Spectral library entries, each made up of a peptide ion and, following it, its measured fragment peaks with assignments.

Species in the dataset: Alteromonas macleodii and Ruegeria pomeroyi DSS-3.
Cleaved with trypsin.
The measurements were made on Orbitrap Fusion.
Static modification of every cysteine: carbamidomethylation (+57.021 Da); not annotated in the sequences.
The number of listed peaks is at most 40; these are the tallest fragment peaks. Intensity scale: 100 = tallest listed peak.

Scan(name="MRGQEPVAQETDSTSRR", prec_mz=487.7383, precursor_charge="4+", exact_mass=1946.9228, peak_mz=[169.098, 169.134, 171.077, 175.119, 189.087, 197.129, 200.103, 217.082, 227.102, 271.123, 303.670, 327.165, 341.653, 350.166, 411.708, 445.236, 473.230, 476.229, 516.242, 531.253, 531.746, 535.269, 540.259, 558.258, 574.278, 575.777, 589.307, 602.272, 606.333, 625.311, 626.305, 627.273, 644.301, 673.837, 743.369, 770.399, 798.394, 805.382, 901.438, 972.477], relInt=[7, 17, 7, 18, 8, 6, 11, 23, 8, 8, 28, 10, 14, 27, 18, 9, 25, 21, 10, 8, 18, 9, 23, 7, 20, 100, 6, 58, 9, 21, 6, 10, 16, 19, 7, 9, 8, 7, 9, 6], annotation=["", "internal-PV-CO", "internal-ST-H2O", "y1", "internal-ST", "internal-PV", "internal-AQ", "internal-TD", "internal-EP", "b2-NH3", "y5++", "", "b6-NH3++", "b6++", "y7++", "a4", "b4", "y8++", "", "y9-H2O++", "y9-NH3++", "", "y9++", "", "a5", "y10++", "y5-NH3", "b5", "y5", "y11++", "", "", "", "y12++", "", "a7", "b7", "y7-NH3", "", ""])
Confidence in the match: very high

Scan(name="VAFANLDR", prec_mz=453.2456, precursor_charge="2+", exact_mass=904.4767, peak_mz=[158.092, 171.113, 175.119, 186.087, 187.144, 191.118, 200.139, 219.112, 228.134, 229.116, 273.119, 273.159, 290.146, 299.171, 318.181, 333.155, 368.192, 370.255, 374.214, 386.203, 398.250, 403.229, 404.237, 418.244, 483.338, 489.239, 500.246, 511.335, 517.272, 571.282, 588.309, 599.274, 602.325, 626.361, 713.359, 718.352, 735.377, 754.420, 789.393, 806.414], relInt=[6, 37, 53, 5, 2, 32, 5, 19, 4, 2, 8, 5, 10, 2, 6, 9, 4, 5, 6, 5, 8, 10, 2, 2, 3, 9, 11, 3, 52, 6, 81, 2, 3, 7, 2, 5, 100, 3, 2, 51], annotation=["y1-NH3", "b2", "y1", "internal-AN", "", "internal-AF-CO", "internal-NL-CO", "internal-AF", "internal-NL", "internal-LD", "y2-NH3", "", "y2", "internal-ANL", "b3", "internal-FAN", "y6++", "", "", "y3-NH3", "", "y3", "", "", "", "", "y4-NH3", "", "y4", "y5-NH3", "y5", "", "", "", "b7-H2O", "y6-NH3", "y6", "", "y7-NH3", "y7"])
Confidence in the match: very high